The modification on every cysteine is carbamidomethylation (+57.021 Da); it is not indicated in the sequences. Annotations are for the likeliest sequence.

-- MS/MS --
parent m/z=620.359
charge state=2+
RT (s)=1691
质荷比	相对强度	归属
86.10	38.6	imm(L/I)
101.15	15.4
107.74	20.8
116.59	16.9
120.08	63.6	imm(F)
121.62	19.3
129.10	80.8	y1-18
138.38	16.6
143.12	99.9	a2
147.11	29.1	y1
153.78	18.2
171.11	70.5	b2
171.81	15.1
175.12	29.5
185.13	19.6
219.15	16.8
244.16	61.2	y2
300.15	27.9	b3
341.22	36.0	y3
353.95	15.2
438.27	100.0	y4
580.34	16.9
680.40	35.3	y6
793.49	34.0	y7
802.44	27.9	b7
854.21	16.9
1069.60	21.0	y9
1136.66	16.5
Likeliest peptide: GIEFIKNPPPK (0.99)
Modified residues: none
Theoretical neutral mass: 1238.7023 Da
Matched intensity: 74%
Bond coverage: 8 of 10
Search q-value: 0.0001
Protein: malate dehydrogenase (ASPBRDRAFT_67945, A0A1L9UC22)
Organism: Aspergillus brasiliensis
Neutral mass: 1238.703 Da

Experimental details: Origin (species): Aspergillus brasiliensis CBS 101740. Sample details: strain: CBS 101740; material: conidia; treatment: pulsed light; dose: 1.24 J/cm2. The protein sample was treated with trypsin for digestion. The instrument used was Q Exactive HF.